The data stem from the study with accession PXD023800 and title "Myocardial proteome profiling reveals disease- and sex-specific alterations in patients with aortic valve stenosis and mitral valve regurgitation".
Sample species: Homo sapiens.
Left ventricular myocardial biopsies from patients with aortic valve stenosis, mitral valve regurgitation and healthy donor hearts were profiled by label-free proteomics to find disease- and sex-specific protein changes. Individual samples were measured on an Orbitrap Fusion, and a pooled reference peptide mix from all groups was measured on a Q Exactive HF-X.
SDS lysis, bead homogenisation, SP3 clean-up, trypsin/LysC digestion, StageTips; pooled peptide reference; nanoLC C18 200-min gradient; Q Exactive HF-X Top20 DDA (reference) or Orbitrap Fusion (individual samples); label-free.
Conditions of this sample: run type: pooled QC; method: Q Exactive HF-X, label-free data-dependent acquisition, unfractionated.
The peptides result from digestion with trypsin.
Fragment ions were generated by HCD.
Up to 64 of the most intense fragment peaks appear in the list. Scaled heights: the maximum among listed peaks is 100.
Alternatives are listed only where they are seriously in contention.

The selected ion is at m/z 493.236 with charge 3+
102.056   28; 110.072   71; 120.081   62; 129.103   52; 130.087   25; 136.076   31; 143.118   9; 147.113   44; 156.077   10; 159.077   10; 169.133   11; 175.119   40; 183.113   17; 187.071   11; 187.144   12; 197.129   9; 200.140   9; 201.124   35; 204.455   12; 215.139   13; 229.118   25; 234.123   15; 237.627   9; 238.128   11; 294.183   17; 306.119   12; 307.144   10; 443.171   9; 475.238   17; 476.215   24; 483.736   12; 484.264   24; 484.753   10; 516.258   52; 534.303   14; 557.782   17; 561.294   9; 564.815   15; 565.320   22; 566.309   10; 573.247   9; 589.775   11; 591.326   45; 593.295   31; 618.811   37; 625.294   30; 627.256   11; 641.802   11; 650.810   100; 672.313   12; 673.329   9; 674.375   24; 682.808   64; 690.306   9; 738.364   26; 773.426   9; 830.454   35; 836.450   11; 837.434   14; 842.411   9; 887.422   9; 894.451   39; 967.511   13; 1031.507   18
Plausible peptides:
- IDAM(+15.99)HGVM(+15.99)GPYVR (near certain)
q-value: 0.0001 | Species: Homo sapiens | Observed mass: 1476.686 Da
Identified fragments:
102.056   28 (?); 110.072   71 (immonium H); 120.081   62 (?); 129.103   52 (?); 130.087   25 (?); 136.076   31 (immonium Y); 143.118   9 (?); 147.113   44 (?); 156.077   10 (?); 159.077   10 (?); 169.133   11 (?); 175.119   40 (y1); 183.113   17 (?); 187.071   11 (?); 187.144   12 (?); 197.129   9 (?); 200.140   9 (?); 201.124   35 (a2); 204.455   12 (?); 215.139   13 (?); 229.118   25 (b2); 234.123   15 (?); 237.627   9 (?); 238.128   11 (?); 294.183   17 (?); 306.119   12 (?); 307.144   10 (?); 443.171   9 (?); 475.238   17 (?); 476.215   24 (?); 483.736   12 (?); 484.264   24 (?); 484.753   10 (?); 516.258   52 (y9^2); 534.303   14 (y4); 557.782   17 (?); 561.294   9 (?); 564.815   15 (?); 565.320   22 (?); 566.309   10 (?); 573.247   9 (?); 589.775   11 (y10^2); 591.326   45 (y5); 593.295   31 (y11-CH4SO^2); 618.811   37 (?); 625.294   30 (y11^2); 627.256   11 (?); 641.802   11 (?); 650.810   100 (y12-CH4SO^2); 672.313   12 (?); 673.329   9 (?); 674.375   24 (?); 682.808   64 (y12^2); 690.306   9 (?); 738.364   26 (y6); 773.426   9 (y7-CH4SO); 830.454   35 (y8-CH4SO); 836.450   11 (?); 837.434   14 (y7); 842.411   9 (?); 887.422   9 (?); 894.451   39 (y8); 967.511   13 (y9-CH4SO); 1031.507   18 (y9)